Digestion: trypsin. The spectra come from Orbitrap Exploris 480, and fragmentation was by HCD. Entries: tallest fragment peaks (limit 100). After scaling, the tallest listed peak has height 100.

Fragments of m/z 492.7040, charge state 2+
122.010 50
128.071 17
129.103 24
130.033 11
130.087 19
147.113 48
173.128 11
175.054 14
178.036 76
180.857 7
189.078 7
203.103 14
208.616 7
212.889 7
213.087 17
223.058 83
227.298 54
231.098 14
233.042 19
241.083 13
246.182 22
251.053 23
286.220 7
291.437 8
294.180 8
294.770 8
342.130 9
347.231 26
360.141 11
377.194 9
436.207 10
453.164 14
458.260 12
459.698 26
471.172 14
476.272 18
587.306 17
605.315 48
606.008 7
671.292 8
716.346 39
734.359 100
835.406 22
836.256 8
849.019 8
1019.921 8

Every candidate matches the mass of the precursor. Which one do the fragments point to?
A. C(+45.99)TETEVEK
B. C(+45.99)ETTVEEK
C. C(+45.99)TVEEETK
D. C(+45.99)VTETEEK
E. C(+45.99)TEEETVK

Candidate E: C(+45.99)TEEETVK. Ion types: b and y; matched: 5 for A, 3 for B, 4 for C, 2 for D and 8 for E.

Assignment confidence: 99%
Identified fragments:
a1 122.010
y1-H2O 129.103
y1-NH3 130.087
y1 147.113
int(TE-CO) 203.103
int(TE-H2O) 213.087
a2 223.058
int(TE) 231.098
b2-H2O 233.042
y2 246.182
b2 251.053
int(TEE-H2O) 342.130
y3 347.231
int(TEE) 360.141
y4-H2O 458.260
y4 476.272
y5-H2O 587.306
y5 605.315
y6-H2O 716.346
y6 734.359
y7 835.406